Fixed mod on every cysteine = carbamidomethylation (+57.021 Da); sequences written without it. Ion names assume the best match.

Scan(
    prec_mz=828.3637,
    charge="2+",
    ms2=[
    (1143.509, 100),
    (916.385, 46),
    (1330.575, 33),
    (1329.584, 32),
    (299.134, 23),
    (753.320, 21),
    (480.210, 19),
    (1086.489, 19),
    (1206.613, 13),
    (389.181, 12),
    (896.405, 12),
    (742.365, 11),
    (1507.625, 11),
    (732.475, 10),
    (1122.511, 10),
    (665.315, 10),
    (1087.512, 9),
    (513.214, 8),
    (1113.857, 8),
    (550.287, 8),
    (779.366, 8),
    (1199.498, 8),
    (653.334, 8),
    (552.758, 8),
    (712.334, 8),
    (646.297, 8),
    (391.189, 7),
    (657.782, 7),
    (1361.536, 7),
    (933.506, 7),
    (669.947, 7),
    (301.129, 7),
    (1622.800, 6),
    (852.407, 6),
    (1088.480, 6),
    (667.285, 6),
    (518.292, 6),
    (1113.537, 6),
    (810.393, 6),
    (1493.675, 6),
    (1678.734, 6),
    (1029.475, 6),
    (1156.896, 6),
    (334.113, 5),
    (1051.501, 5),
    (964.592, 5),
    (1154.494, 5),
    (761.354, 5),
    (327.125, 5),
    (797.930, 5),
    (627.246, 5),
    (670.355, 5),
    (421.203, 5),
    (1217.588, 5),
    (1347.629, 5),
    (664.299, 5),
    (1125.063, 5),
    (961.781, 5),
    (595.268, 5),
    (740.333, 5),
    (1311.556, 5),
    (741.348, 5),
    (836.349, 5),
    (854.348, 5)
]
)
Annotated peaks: {"y4": 480.210, "y6": 753.320, "y7": 916.385, "y8": 1029.475, "y9": 1086.489, "y10": 1143.509, "y11": 1329.584, "b3": 513.214, "b5": 627.246, "b6": 740.333, "a2": 299.134, "internal-WGG": 301.129, "internal-GLYS": 421.203}
Suggested sequence: YYWGGLYSWDMSK
How sure: high
Molecular formula: C80H102N16O21S | Share of listed intensity explained: 44% | Bonds covered: 7 of 12 | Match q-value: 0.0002 | Protein match: Fibrinogen beta chain (Fgb, Q8K0E8) | Residues: 436-448 | Taxon: Mus musculus | Measured neutral mass: 1654.713 Da | Order taken from the database: S8-W9, D10-K13

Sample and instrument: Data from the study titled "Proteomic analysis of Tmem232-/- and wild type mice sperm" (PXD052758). Organism: Mus musculus. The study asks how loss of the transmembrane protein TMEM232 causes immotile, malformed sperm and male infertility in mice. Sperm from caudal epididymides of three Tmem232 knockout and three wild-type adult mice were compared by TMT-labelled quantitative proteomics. Sample conditions: material: sperm from caudal epididymis; time: 8 weeks old; multiplexed genotypes: Tmem232 knockout and wild type. The proteins underwent trypsin digestion. Measured on timsTOF Pro. Note that fragments of known charge are reported as if singly charged.